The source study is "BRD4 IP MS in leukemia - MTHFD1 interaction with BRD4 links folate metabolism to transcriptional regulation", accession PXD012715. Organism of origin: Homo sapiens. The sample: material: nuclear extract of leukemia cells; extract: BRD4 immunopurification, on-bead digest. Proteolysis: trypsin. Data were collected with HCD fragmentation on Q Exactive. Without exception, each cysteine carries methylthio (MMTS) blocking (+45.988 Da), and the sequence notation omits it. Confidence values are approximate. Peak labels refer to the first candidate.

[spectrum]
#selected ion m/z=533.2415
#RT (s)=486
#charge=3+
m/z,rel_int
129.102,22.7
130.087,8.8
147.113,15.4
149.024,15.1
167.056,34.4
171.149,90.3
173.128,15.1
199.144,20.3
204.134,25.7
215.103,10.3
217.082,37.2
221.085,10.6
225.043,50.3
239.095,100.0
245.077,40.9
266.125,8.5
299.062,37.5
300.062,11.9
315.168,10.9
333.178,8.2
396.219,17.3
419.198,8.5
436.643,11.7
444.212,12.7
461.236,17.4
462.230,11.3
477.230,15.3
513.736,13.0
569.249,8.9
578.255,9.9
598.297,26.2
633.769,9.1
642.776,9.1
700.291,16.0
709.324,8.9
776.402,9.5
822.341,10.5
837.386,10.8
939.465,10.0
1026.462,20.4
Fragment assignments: 171.15: a2 | 245.08: internal DE | 217.08: internal DE-CO | 598.30: y5 | 204.13: y2 | 129.10: y1-H2O | 1026.46: y9 | 199.14: b2 | 461.24: y4 | 700.29: y12^2 | 147.11: y1 | 513.74: y9^2 | 444.21: y4-NH3 | 315.17: y3-H2O | 837.39: y7-NH3 | 215.10: internal VD | 578.26: y10^2 | 642.78: y11^2 | 633.77: y11-H2O^2 | 569.25: b10^2 | 709.32: y6-NH3 | 130.09: y1-NH3 | 266.13: internal QH | 419.20: y7-NH3^2 | 333.18: y3
Hits:
1. VVDEEGDQQHQEGK (confidence 0.99)
Modified residues: none | Elemental formula: C64H100N20O28 | Error: +0.7 ppm | Share of listed intensity explained: 57% | Protein: Transcription factor Sp3 (SP3, Q02447) | Protein positions: 580-593 | Neutral mass: 1596.703 Da | Cleavage: one end was not made by the enzyme